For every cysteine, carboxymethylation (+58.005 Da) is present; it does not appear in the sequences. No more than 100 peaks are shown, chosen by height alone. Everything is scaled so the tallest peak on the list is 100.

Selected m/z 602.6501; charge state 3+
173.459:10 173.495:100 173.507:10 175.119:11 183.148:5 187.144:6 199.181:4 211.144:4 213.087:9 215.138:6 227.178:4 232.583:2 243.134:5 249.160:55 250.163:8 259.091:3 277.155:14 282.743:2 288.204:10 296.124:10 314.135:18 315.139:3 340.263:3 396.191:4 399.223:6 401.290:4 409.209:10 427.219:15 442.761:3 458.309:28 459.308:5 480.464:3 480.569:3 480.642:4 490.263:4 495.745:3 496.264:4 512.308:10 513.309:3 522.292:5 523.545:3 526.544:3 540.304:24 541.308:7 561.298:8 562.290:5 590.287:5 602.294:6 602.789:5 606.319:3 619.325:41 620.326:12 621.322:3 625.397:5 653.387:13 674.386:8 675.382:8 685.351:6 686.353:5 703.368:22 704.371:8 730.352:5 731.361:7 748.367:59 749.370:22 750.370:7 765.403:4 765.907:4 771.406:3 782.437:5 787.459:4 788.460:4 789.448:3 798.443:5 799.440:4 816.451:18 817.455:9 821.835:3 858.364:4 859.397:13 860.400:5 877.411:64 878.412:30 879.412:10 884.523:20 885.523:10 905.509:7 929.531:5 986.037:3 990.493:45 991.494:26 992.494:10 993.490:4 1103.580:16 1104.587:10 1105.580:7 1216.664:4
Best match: YLPDTLLLEECGLLR (very high)
Molecular formula: C81H132N18O26S
Precursor error: +0.2 ppm
Matched intensity: 71%
Stretches of unproven order: Y1-L2, P3-T5
What each peak is: y1 (175.119), y2 (288.204), y3 (401.290), y4 (458.309), y5 (619.325), y6 (748.367), y7 (877.411), y8 (990.493), y9 (1103.580), y10 (1216.664), y13 2+ (765.403), b2 (277.155), b5 (590.287), b6 (703.368), b7 (816.451), b8 (929.531), y6-H2O (730.352), y7-H2O (859.397), b6-H2O (685.351), b7-H2O (798.443), a2 (249.160), a5 (562.290), a7 (788.460), internal LP-CO (183.148), internal TL-CO (187.144), internal LL-CO (199.181), internal LP (211.144), internal PD (213.087), internal TL (215.138), internal LL (227.178), internal LE (243.134), internal EE (259.091), internal PDT-H2O (296.124), internal PDT (314.135), internal LLL (340.263), internal LPDT (427.219), internal PDTLL (540.304), internal PDTLLL (653.387), a2 M+1 (250.163), internal PDT M+1 (315.139), y4 M+1 (459.308), internal PDTLL M+1 (541.308), y5 M+1 (620.326), b6-H2O M+1 (686.353), b6 M+1 (704.371), y6 M+1 (749.370), y6 M+2 (750.370), y13 2+ M+1 (765.907), b7-H2O M+1 (799.440), b7 M+1 (817.455), y7-H2O M+1 (860.400), y7 M+1 (878.412), y7 M+2 (879.412), y8 M+1 (991.494), y8 M+2 (992.494), y8 M+3 (993.490), y9 M+1 (1104.587)

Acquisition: Sample organism: Sus scrofa. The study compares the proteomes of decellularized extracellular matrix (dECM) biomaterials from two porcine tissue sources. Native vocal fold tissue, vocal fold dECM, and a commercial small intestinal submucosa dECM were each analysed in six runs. Recorded for this sample: material: vocal fold; treatment: native (not decellularized). The proteins were cleaved with trypsin. The instrument used was Orbitrap Fusion.